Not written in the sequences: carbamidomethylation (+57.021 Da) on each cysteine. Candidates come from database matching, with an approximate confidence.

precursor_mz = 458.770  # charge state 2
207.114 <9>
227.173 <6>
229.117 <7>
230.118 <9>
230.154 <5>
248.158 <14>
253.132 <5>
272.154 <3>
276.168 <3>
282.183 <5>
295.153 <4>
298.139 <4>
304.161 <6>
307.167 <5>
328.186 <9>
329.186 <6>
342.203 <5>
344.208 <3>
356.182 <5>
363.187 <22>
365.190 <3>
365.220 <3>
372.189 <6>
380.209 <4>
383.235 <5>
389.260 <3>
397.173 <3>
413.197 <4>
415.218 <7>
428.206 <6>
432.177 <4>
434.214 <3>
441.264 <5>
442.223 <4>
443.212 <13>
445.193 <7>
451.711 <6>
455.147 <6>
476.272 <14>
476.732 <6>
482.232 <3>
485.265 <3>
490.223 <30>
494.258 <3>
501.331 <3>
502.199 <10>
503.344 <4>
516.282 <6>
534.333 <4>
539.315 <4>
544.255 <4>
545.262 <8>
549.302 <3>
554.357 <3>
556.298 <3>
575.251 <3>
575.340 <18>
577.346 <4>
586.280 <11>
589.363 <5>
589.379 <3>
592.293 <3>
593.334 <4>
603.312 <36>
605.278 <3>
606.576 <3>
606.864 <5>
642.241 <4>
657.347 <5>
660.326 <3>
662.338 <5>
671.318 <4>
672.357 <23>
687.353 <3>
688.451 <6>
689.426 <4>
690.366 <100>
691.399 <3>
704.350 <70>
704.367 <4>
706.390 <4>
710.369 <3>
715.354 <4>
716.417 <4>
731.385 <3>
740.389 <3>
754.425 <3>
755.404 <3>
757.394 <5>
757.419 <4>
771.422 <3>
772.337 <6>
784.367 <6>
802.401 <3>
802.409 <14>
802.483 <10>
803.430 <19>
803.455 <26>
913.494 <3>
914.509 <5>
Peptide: LLDVLDTK
Probability correct: 0.99
Modifications: none
Formula: C41H73N9O14
Calculated monoisotopic mass: 915.5277 Da
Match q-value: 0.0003
Organism: Caulobacter vibrioides
Observed mass: 915.525 Da
Peptide ends: one end was not made by the enzyme
Marked peaks: 248.158 [y2] | 363.187 [y3] | 476.272 [y4] | 575.340 [y5] | 690.366 [y6] | 803.455 [y7] | 227.173 [b2] | 342.203 [b3] | 441.264 [b4] | 554.357 [b5] | 230.154 [y2-H2O] | 672.357 [y6-H2O] | 328.186 [internal LDV] | 443.212 [internal DVLD]

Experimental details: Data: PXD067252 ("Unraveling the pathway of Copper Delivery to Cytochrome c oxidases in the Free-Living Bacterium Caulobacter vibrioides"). The origin of the sample is Caulobacter vibrioides NA1000. Sample details: strain: NA1000; material: whole cells. Digestion enzyme: trypsin. MS/MS acquired on timsTOF Pro.